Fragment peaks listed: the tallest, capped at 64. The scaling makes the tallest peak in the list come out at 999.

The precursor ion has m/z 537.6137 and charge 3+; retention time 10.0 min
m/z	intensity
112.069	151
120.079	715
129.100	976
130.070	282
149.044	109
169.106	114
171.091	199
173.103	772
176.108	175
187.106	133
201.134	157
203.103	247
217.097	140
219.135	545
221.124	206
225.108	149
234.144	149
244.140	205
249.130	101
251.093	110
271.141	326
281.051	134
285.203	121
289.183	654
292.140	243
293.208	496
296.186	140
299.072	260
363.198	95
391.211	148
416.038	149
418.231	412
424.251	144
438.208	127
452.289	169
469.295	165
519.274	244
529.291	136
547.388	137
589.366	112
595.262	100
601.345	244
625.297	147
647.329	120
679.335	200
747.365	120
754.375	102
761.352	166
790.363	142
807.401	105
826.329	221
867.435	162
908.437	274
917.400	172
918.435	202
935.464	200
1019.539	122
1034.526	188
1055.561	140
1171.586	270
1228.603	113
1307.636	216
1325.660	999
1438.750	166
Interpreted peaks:
234.144 → y2 +SK
418.231 → y4 +PS
679.335 → y7 +GGF
807.401 → y8 +Q
935.464 → y9 +Q
1034.526 → y10 +V
1171.586 → y11 +H
1228.603 → y12 +G
1325.660 → y13 +P
1438.750 → y14 +I
790.363 → y8-NH3
918.435 → y9-NH3
1307.636 → y13-H2O
292.140 → int PGH
391.211 → int PGHV
647.329 → int PGHVQQ
120.079 → immonium F
Assignment: TAIPGHVQQGGFPSSK
Estimated confidence: confident, 99%
Modifications: none
Chemical formula: C71H111N21O22
Intensity explained: 31%
Backbone bonds with an ion: 10 of 15
Measured neutral mass: 1609.819 Da
Order taken from the database: T1-A2, G10-F12, P13-S14, S15-K16

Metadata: The digesting enzyme was trypsin.